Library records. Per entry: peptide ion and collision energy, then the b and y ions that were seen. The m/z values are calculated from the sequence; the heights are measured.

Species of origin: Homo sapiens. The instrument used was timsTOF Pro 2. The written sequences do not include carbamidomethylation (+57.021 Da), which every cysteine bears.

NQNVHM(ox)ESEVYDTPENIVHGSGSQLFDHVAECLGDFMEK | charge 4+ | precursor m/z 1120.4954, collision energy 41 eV
407.196|59 [y(3)]
456.220|31 [b(4)]
554.264|100 [y(4)]
593.279|66 [b(5)]
782.323|43 [b(13)++]
869.357|48 [b(7)]
999.427|57 [y(8)]
1008.934|68 [b(17)++]
1058.468|53 [b(18)++]
1128.470|49 [y(9)]

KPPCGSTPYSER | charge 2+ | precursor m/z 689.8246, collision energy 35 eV
627.292|68 [b(6)]
651.310|54 [y(5)]
728.340|58 [b(7)]
896.411|86 [y(8)]
1056.442|47 [y(9)]
1153.494|100 [y(10)]

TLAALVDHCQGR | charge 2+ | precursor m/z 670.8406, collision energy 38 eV
286.176|58 [b(3)]
357.213|55 [b(4)]
520.230|25 [y(4)]
657.289|98 [y(5)]
772.315|82 [y(6)]
871.384|100 [y(7)]
984.468|35 [y(8)]
1055.505|71 [y(9)]
1126.542|69 [y(10)]